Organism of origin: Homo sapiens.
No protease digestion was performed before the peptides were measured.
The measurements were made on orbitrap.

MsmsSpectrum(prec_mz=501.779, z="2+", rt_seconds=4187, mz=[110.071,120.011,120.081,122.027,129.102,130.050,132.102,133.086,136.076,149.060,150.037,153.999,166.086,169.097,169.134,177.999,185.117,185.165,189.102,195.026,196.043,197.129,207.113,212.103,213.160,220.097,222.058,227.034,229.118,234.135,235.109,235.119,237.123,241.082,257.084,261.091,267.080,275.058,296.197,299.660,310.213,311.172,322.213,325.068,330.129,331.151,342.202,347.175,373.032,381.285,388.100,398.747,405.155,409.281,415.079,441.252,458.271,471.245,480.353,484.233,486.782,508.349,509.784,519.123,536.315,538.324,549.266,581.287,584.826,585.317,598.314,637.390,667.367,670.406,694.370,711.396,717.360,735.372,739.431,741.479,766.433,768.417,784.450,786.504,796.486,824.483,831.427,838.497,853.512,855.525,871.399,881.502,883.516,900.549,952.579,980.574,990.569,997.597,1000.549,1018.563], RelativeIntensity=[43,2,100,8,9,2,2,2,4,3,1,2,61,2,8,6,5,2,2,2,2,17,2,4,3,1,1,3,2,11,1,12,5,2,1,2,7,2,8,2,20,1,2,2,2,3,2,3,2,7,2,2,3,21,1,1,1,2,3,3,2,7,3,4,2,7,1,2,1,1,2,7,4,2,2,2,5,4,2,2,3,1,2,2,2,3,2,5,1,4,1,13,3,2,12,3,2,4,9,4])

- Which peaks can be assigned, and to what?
  y1 (166.086) | y2 (237.123) | b2 (197.129) | b3 (296.197) | b4 (409.281) | b5 (508.349) | b6 (637.390) | b7 (766.433) | a2 (169.134) | a4 (381.285) | a5 (480.353) | int VL-CO (185.165) | int VL (213.160) | int VE (229.118) | int PVL (310.213) | int EEA (330.129) | int LVE (342.202) | int LVEE (471.245) | int PVLVE (538.324) | int PVLVEE (667.367) | Imm-F (120.081)

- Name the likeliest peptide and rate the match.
  VPVLVEEAF
Confidence: 0.99

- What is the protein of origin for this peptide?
  Protein flightless-1 homolog (FLII, Q13045), residues 510 to 518.